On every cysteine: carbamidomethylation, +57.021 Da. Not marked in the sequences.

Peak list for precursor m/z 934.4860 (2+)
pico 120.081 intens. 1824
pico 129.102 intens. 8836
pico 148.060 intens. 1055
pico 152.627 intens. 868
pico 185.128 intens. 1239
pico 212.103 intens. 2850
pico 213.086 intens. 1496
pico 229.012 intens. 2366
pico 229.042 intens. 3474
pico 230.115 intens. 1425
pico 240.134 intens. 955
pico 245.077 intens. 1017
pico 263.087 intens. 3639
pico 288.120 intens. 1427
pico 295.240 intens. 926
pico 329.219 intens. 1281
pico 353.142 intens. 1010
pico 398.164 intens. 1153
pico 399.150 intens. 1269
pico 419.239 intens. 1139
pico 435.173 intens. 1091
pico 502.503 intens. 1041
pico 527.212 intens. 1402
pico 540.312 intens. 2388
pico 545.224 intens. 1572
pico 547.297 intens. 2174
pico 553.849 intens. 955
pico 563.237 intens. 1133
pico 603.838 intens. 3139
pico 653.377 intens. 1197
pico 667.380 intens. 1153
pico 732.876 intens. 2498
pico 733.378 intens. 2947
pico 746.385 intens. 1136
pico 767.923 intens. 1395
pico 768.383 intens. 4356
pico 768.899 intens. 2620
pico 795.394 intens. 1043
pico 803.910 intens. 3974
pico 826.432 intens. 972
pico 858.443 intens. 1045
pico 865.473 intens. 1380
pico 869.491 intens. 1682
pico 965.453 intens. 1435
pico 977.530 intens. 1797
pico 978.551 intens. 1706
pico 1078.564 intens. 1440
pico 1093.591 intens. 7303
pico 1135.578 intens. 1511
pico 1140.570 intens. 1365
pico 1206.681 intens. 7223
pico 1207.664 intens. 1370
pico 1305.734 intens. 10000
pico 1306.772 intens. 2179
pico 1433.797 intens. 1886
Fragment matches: 148.060 y1, 212.103 internal PN, 213.086 internal PD, 230.115 internal QT, 245.077 y2-H2O, 263.087 y2, 288.120 internal TAD, 329.219 b3, 435.173 y4, 540.312 b5, 545.224 y5-H2O, 547.297 b10 2+, 563.237 y5, 603.838 b11 2+, 653.377 b12 2+, 767.923 b14 2+, 865.473 b8, 978.551 b9, 1093.591 b10, 1206.681 b11, 1305.734 b12, 1433.797 b13
Best hit: KVTPNPDLLDLVQTADE
Confidence in the match: high
Mods: none
Elemental formula: C81H134N20O30
Bond coverage: 11 of 16
From protein: Synaptopodin (SYNPO, Q8N3V7)
Protein positions: 632-648
Precursor neutral mass: 1866.957 Da
Order taken from the database: K1-T3, P4-N5, P6-L8

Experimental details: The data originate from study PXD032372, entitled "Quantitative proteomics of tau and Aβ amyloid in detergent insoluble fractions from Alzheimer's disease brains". In terms of species, the sample is from Homo sapiens. The sample: material: frontal cortex; clinical group: Alzheimer's disease. Proteins were cut into peptides with Lys-N. The mass spectrometer used was Orbitrap Eclipse, with HCD as the fragmentation method.